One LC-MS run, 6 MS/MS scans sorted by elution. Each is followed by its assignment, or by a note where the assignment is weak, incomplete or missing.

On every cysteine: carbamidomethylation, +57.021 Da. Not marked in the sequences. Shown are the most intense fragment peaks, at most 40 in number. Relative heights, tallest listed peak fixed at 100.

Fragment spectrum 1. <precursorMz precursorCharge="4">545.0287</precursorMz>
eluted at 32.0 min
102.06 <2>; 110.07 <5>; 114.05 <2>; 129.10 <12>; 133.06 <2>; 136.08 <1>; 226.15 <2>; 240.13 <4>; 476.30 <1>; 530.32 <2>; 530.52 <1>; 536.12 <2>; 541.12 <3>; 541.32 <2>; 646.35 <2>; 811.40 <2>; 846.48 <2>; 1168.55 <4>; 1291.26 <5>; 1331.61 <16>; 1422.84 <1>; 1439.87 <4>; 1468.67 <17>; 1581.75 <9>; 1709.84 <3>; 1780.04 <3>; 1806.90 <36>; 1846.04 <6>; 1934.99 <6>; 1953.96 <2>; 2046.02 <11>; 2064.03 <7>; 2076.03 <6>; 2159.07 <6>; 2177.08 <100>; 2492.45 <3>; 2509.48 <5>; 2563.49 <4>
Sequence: [Acetyl]-AEKPKLHYFNARGRMEST (confidence 0.90)
Matched intensity: 76%
Measured neutral mass: 2176.086 Da
Peaks accounted for: 102.06 (y1-H2O); 110.07 (imm(H)); 114.05 (b1); 136.08 (imm(Y)); 226.15 (internal KP); 476.30 (internal PKLH); 846.48 (b7); 1168.55 (y10); 1331.61 (y11); 1468.67 (y12); 1581.75 (y13); 1709.84 (y14); 1806.90 (y15); 1934.99 (y16); 1953.96 (b16-NH3); 2046.02 (y17-H2O); 2064.03 (y17); 2177.08 (prec)

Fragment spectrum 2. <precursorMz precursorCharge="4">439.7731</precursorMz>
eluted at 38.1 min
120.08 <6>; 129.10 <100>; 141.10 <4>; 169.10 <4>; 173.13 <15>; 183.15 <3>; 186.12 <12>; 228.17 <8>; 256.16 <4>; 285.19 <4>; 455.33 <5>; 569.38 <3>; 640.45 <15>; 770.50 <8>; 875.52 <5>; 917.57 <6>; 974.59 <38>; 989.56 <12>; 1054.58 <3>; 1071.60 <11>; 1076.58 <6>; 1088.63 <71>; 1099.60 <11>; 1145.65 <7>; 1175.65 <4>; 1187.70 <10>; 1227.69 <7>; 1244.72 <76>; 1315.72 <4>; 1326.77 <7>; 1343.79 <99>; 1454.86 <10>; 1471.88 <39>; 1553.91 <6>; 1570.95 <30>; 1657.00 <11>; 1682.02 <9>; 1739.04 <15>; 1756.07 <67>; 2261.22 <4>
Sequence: GKVKVGVNGFGRIGRLV (confidence 0.99)
Matched intensity: 71%
Measured neutral mass: 1755.063 Da
Peaks accounted for: 120.08 (imm(F)); 169.10 (b2-NH3); 186.12 (b2); 228.17 (internal KV); 256.16 (internal VGV); 285.19 (b3); 455.33 (internal KVKV); 569.38 (b6); 770.50 (y7); 917.57 (y8); 974.59 (y9); 1071.60 (y10-NH3); 1088.63 (y10); 1187.70 (y11); 1227.69 (y12-NH3); 1244.72 (y12); 1326.77 (y13-NH3); 1343.79 (y13); 1454.86 (y14-NH3); 1471.88 (y14); 1553.91 (y15-NH3); 1570.95 (y15); 1682.02 (y16-NH3); 1756.07 (prec)

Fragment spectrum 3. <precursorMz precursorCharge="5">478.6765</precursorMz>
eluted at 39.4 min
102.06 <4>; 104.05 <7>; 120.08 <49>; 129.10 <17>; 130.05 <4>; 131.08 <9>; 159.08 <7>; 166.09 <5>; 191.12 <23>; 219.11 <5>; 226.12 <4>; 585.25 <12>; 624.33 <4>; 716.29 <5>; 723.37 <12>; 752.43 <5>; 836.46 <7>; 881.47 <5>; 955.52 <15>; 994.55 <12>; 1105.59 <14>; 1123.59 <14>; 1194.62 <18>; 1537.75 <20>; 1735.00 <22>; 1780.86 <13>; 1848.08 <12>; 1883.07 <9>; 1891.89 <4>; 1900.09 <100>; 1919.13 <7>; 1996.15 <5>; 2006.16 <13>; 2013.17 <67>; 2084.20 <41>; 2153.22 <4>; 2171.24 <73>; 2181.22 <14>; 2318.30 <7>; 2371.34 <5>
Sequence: AFSALPRWKQQNLKKEKGLF (confidence 0.90)
Matched intensity: 61%
Measured neutral mass: 2388.346 Da
Peaks accounted for: 102.06 (imm(E)); 120.08 (imm(F)); 131.08 (internal SA-CO); 159.08 (internal SA); 166.09 (y1); 191.12 (a2); 219.11 (b2); 1883.07 (y15-NH3); 1900.09 (y15); 1996.15 (y16-NH3); 2013.17 (y16); 2084.20 (y17); 2153.22 (y18-H2O); 2171.24 (y18); 2318.30 (y19)

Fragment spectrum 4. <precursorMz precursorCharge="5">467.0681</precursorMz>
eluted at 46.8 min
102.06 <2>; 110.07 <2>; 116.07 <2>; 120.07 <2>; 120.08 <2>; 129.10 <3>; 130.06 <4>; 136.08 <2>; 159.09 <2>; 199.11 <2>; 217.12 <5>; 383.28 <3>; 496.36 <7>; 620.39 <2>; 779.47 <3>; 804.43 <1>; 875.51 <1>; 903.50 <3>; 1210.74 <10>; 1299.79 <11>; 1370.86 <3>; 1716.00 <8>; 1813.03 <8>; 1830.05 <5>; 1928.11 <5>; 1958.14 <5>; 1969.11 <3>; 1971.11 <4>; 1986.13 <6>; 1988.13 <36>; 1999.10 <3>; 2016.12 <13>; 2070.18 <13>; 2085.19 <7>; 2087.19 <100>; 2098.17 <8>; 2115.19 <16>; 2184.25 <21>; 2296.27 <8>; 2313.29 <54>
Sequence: VTRFLGPRYRELVKNWVPT (confidence 0.90)
Matched intensity: 54%
Measured neutral mass: 2330.304 Da
Peaks accounted for: 102.06 (y1-H2O); 120.07 (y1); 120.08 (imm(F)); 136.08 (imm(Y)); 159.09 (imm(W)); 199.11 (y2-H2O); 217.12 (y2); 1716.00 (b14); 1813.03 (b15-NH3); 1830.05 (b15); 1988.13 (a16); 1999.10 (b16-NH3); 2016.12 (b16); 2087.19 (a17); 2098.17 (b17-NH3); 2115.19 (b17)

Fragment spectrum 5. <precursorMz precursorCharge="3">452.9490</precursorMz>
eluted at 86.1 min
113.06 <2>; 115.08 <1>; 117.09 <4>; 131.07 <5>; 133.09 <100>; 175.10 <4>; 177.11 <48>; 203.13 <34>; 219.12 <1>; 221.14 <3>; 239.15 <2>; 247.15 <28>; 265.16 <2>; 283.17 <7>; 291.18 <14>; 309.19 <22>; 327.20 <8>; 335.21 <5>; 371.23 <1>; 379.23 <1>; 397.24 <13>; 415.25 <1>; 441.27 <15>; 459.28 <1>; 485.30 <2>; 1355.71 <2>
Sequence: unidentified
Measured neutral mass: 1355.825 Da

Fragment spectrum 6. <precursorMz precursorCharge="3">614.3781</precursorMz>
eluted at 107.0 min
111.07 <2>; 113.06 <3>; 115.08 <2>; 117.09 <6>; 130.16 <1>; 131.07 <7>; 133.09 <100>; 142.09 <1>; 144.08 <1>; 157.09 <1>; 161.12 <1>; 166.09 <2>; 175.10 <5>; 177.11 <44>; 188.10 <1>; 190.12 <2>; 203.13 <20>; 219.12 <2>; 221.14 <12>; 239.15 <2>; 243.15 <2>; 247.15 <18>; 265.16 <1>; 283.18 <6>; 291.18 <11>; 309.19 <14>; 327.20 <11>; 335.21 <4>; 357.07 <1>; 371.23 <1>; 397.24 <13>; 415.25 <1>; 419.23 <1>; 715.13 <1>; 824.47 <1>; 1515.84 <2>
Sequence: no confident match
Measured neutral mass: 1840.112 Da

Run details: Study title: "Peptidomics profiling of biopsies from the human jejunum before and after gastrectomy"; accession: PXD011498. Taxon: Homo sapiens. Conditions of this sample: material: jejunum biopsy tissue; extract: peptides, guanidine HCl homogenate, acetonitrile precipitation, HLB solid phase extraction, reduced and alkylated. The analysis was done without digesting the sample with a protease. Instrument for these spectra: Q Exactive.